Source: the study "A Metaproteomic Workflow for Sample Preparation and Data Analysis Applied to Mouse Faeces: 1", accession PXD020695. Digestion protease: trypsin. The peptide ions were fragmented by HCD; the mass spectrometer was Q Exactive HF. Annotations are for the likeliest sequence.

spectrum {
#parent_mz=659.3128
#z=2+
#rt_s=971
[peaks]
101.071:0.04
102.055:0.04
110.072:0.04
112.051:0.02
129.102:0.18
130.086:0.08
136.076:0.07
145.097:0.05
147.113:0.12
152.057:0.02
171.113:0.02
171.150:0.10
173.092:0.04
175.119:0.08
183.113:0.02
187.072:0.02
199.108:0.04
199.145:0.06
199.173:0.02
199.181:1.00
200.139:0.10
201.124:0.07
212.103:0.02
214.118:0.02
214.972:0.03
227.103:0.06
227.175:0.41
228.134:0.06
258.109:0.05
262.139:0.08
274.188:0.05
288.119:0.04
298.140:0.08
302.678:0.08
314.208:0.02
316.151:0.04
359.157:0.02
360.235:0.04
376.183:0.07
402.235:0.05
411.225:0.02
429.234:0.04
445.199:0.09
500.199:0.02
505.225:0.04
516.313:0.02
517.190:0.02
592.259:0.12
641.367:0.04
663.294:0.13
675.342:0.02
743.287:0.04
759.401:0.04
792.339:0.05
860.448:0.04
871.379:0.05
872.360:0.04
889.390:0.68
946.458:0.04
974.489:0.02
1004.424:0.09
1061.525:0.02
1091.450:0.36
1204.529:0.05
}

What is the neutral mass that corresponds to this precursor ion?
The value is 1316.611 Da, the product of (m/z − 1.00728) and 2.

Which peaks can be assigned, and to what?
102.055,immonium E
129.102,y(1)-H2O+
130.086,y(1)-NH3+
147.113,y(1)+
183.113,internal LS-H2O
199.108,internal PE-CO
199.181,a(2)+
201.124,internal LS
227.103,internal PE
227.175,b(2)+
262.139,y(2)+
288.119,internal EAS
298.140,internal PEA
314.208,b(3)+
316.151,internal LSD
359.157,y(3)-NH3+
376.183,y(3)+
411.225,b(4)-H2O+
429.234,b(4)+
445.199,y(8)++
505.225,y(4)+
592.259,y(5)+
663.294,y(6)+
792.339,y(7)+
871.379,y(8)-H2O+
872.360,y(8)-NH3+
889.390,y(8)+
1004.424,y(9)+
1091.450,y(10)+
1204.529,y(11)+

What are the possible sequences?
ILSDPEASENDK
How sure: 0.99

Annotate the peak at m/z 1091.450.
The signal at m/z 1091.450 corresponds to y(10)+, namely the last 10 residues (SDPEASENDK), charge 1+.

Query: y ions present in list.
y1, y2, y3, y4, y5, y6, y7, y8, y9, y10 and y11.

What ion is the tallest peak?
m/z 199.181 is labelled a(2)+, which refers to the first 2 residues (IL), charge 1+, minus CO.